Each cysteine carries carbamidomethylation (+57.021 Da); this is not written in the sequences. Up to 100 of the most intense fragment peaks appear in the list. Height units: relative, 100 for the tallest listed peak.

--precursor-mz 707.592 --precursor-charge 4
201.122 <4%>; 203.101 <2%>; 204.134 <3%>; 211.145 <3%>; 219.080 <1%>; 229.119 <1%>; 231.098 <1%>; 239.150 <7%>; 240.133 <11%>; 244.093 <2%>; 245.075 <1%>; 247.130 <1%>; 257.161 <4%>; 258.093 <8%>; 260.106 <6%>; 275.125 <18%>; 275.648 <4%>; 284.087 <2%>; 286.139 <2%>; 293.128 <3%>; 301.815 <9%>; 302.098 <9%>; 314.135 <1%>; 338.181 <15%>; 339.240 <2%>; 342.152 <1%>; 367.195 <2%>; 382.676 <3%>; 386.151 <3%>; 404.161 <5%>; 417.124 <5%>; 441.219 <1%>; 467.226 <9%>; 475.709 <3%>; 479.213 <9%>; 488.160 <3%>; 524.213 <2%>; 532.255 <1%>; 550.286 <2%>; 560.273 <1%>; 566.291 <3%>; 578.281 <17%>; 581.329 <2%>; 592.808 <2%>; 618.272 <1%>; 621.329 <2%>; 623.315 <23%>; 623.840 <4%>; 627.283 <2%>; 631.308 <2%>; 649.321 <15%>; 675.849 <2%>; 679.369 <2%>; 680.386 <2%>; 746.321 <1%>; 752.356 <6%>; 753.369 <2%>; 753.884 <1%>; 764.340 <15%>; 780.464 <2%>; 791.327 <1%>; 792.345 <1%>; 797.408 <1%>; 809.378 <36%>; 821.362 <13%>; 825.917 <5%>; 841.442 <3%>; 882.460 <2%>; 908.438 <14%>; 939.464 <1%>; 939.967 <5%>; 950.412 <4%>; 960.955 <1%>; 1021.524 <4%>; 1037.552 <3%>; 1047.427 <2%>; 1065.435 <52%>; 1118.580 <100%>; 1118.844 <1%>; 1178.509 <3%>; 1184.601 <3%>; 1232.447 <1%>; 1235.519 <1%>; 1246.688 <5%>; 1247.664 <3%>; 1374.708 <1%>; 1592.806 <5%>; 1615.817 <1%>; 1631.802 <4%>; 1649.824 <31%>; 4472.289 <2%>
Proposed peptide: HHGFVADGEDLGSMQKPIVGEGVEYR 99%
Mods: none
Formula: C123H187N35O40S
Cleavages seen: 20 of 25
Source protein: Carboxylesterase type B domain-containing protein (SMACR_05619, A0A8S8ZQJ7)
Position in protein: 613-638
Taxon: Sordaria macrospora
Neutral mass: 2826.339 Da
Explained peaks: 338.181: y2; 467.226: y3; 566.291: y4; 623.315: y5; 752.356: y6; 809.378: y7; 908.438: y8; 1021.524: y9; 1118.580: y10; 1246.688: y11; 623.840: y11(2+); 1592.806: y14; 1649.824: y15; 939.464: y17(2+); 275.125: b2; 479.213: b4; 578.281: b5; 649.321: b6; 764.340: b7; 382.676: b7(2+); 821.362: b8; 950.412: b9; 475.709: b9(2+); 1065.435: b10; 1178.509: b11; 618.272: b12(2+); 791.327: b15(2+); 792.345: y7-NH3; 679.369: y12-NH3(2+); 1631.802: y15-H2O; 314.135: b3-H2O; 560.273: b5-H2O; 631.308: b6-H2O; 1047.427: b10-H2O; 524.213: b10-H2O(2+); 247.130: a2; 550.286: a5; 201.122: int(DL-CO); 211.145: int(PI); 219.080: int(SM); 229.119: int(DL); 244.093: int(ADG); 245.075: int(ED); 257.161: int(QK); 260.106: int(MQ); 284.087: int(DGE-H2O); 286.139: int(VAD); 302.098: int(DGE); 339.240: int(KPI); 342.152: int(HGF); 404.161: int(GSMQ); 417.124: int(DGED)

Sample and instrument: The sample derives from Sordaria macrospora. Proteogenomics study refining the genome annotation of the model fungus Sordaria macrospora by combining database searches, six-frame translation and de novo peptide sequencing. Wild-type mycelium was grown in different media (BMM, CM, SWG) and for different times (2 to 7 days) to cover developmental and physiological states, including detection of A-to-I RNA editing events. Recorded for this sample: strain: R19027 (wild type); genotype: wild type; genome: PRJNA391581; material: mycelium; time: 7 days; medium: BMM liquid medium; method: trypsin digestion, pH 8. Enzyme: trypsin.